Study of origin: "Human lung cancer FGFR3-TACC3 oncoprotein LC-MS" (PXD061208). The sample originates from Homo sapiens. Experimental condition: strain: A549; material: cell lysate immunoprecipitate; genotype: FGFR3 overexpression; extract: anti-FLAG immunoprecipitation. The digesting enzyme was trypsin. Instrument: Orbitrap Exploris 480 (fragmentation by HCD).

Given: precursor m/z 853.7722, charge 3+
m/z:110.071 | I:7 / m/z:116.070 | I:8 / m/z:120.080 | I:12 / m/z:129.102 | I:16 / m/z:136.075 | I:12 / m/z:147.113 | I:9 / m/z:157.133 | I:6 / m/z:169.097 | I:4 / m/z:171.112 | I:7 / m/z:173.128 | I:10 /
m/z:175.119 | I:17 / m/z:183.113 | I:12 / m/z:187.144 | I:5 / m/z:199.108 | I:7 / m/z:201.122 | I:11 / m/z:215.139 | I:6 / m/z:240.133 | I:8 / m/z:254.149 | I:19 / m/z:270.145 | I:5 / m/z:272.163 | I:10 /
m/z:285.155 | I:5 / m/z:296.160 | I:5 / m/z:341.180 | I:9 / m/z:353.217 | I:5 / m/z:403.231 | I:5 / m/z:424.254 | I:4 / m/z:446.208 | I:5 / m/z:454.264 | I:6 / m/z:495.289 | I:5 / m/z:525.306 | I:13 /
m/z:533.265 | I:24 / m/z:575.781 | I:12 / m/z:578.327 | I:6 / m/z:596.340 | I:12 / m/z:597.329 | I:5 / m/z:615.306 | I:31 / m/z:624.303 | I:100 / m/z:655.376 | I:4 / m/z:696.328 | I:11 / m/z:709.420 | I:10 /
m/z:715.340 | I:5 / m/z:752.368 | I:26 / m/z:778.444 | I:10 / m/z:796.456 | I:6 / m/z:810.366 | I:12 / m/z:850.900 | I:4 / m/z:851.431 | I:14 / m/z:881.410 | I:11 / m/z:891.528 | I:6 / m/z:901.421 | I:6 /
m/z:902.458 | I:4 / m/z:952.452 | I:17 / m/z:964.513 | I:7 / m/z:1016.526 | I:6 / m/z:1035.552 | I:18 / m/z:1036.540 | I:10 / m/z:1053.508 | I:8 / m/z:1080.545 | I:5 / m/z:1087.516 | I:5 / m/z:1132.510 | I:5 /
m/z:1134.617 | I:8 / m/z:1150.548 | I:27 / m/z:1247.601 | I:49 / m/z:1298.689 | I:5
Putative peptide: TPAALAALSLTGSGTPPTAANYPSSSR
Assignment confidence: 99%
Modified residues: none; Monoisotopic mass: 2558.2976 Da; Cleavages seen: 17 of 26; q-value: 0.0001; Source protein: Serine/arginine repetitive matrix protein 2 (SRRM2, Q9UQ35); Protein positions: 2302-2328; Observed mass: 2558.295 Da
Peak annotations: 175.12 y1 | 533.27 y5 | 696.33 y6 | 810.37 y7 | 881.41 y8 | 952.45 y9 | 1053.51 y10 | 1150.55 y11 | 575.78 y11(2+) | 1247.60 y12 | 624.30 y12(2+) | 199.11 b2 | 270.15 b3 | 341.18 b4 | 454.26 b5 | 525.31 b6 | 596.34 b7 | 709.42 b8 | 796.46 b9 | 615.31 y12-H2O(2+) | 578.33 b7-H2O | 778.44 b9-H2O | 891.53 b10-H2O | 171.11 a2 | 169.10 internal-PA | 173.13 internal-LS-CO | 183.11 internal-LS-H2O | 187.14 internal-LT-CO | 201.12 internal-LS | 215.14 internal-LT | 240.13 internal-PAA | 254.15 internal-ALS-H2O | 272.16 internal-ALS | 296.16 internal-TPP | 353.22 internal-PAAL | 424.25 internal-PAALA | 495.29 internal-PAALAA | 136.08 Imm-Y